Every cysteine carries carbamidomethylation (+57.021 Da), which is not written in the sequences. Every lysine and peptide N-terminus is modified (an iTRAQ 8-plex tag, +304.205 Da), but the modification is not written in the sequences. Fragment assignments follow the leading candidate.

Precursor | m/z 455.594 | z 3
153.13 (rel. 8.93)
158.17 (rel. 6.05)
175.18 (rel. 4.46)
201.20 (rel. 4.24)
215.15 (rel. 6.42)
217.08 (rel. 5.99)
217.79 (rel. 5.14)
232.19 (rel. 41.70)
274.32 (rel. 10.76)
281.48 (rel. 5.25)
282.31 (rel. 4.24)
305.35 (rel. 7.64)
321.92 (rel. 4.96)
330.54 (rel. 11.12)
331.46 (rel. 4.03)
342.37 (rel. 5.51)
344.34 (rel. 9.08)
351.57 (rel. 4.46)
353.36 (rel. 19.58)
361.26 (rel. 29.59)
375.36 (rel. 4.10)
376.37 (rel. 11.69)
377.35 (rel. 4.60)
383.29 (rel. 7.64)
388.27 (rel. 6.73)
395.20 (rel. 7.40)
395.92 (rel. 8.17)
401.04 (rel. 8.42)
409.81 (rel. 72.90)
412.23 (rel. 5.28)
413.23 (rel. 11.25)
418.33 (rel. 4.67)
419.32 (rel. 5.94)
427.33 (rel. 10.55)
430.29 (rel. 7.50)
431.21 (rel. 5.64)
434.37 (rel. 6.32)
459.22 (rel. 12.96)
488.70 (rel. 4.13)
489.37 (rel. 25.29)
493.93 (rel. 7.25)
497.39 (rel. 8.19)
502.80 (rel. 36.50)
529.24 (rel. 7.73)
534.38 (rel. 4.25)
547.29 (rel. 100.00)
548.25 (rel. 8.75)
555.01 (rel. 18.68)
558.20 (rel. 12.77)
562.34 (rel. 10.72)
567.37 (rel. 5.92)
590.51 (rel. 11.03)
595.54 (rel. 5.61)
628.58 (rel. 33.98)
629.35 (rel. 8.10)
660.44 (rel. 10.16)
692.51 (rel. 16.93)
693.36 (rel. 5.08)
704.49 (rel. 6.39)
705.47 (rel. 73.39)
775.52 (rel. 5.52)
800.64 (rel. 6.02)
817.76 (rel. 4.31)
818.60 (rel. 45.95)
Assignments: 175.18 [y_1] | 232.19 [y_2] | 361.26 [y_3] | 547.29 [y_5] | 274.32 [y_5++] | 660.44 [y_6] | 775.52 [y_7] | 388.27 [y_7++] | 376.37 [b_1] | 489.37 [b_2] | 590.51 [b_3] | 705.47 [b_4] | 353.36 [b_4++] | 818.60 [b_5] | 409.81 [b_5++] | 459.22 [b_6++] | 502.80 [b_7++] | 567.37 [b_8++] | 158.17 [y_1-NH3] | 215.15 [y_2-NH3] | 401.04 [b_5-H2O++] | 548.25 [y_5 isotope]
Rank 1: ALTDLVSEGR (confident)
Share of listed intensity explained: 63%
Protein match: Insulin receptor substrate 2 (Irs2, F1MAL5)
Observed mass: 1363.760 Da
Residues the ladder does not order: none

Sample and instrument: Source organism: Rattus rattus. The sample: material: INS-1E insulinoma cells; strain: INS-1E. Protease used: trypsin. Instrument: LTQ Orbitrap Velos, CID. Expect fragment mass errors of up to 0.5 m/z.